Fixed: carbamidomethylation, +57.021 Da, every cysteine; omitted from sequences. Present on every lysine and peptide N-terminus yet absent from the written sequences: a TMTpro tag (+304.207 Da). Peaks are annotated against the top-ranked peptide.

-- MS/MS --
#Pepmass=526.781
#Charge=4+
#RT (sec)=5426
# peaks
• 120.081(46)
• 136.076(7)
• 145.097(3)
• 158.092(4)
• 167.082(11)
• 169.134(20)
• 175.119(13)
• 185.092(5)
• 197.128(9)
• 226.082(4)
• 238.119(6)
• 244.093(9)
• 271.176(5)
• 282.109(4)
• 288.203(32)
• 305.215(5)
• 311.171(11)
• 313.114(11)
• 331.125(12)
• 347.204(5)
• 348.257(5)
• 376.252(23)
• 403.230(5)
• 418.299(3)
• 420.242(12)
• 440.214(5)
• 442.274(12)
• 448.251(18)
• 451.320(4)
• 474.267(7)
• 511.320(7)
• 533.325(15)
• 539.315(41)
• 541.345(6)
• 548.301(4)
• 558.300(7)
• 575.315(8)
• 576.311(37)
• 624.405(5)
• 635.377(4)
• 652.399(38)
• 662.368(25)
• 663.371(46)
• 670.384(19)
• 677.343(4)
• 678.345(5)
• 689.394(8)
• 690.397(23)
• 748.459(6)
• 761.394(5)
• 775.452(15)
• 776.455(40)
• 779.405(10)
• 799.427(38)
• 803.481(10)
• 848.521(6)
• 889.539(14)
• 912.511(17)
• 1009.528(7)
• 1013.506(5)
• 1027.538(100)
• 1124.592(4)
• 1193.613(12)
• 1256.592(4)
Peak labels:
120.081: imm(F)
136.076: imm(Y)
158.092: y1-NH3
175.119: y1
271.176: y2-NH3
288.203: y2
305.215: cleaved tag
311.171: internal-PVN
313.114: internal-NES-H2O
331.125: internal-NES
348.257: a1
376.252: b1
403.230: y3
440.214: internal-PVNE
474.267: y4
511.320: a2
539.315: b2
575.315: y5
624.405: a3
652.399: b3
761.394: y7-H2O
779.405: y7
848.521: b5
1013.506: y9
1256.592: y11
Candidate peptides: {"AYLPVNESFGFTADLR": "99%"}
Modifications: only the fixed ones
Residues whose order the peaks leave open: P4-V5, N6-E7, S8-F9, G10-F11
Probably mixed in: DLELLIQTATR, 3+, precursor 526.31. Ions: y3 347.204, y4 448.251, b2 533.325, y5 576.311, b3 662.368, y6 689.394, b4 775.452

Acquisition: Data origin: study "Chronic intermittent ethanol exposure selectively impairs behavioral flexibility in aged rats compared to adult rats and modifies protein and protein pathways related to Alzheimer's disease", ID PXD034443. Species sampled: Rattus norvegicus. Sample conditions: material: hippocampus; time: aged (70 weeks old at start); tmt mix: ethanol gavage and water gavage rats; fraction: 7. Peptides were generated by digestion with trypsin. Measured on Q Exactive HF.